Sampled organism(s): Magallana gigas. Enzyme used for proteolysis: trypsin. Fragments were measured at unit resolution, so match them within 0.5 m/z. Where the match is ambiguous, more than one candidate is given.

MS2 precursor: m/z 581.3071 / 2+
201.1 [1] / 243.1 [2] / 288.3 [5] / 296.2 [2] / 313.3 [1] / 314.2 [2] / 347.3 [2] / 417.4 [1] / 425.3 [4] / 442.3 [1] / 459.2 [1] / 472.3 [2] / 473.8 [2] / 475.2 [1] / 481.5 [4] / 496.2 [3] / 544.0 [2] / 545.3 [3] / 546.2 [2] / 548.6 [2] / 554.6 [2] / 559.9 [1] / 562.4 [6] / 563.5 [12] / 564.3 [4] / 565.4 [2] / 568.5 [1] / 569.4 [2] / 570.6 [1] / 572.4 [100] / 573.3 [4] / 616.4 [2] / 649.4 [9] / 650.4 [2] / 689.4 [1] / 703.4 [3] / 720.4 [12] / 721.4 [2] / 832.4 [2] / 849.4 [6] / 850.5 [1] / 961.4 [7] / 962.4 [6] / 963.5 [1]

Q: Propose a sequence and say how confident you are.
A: QALEASSQSLK, 99%

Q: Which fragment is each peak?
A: b5-NH3 496.2 | y5-NH3 545.3 | y5 562.4 | precursor-H2O++ 572.4 | y6 649.4 | y6 isotope 650.4 | y7-NH3 703.4 | y7 720.4 | y7 isotope 721.4 | y8-NH3 832.4 | y8 849.4 | y8 isotope 850.5

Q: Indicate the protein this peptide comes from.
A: Uncharacterized protein (A0A8W8HN48), residues 815 to 825.

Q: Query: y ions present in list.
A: y5, y6, y7 and y8.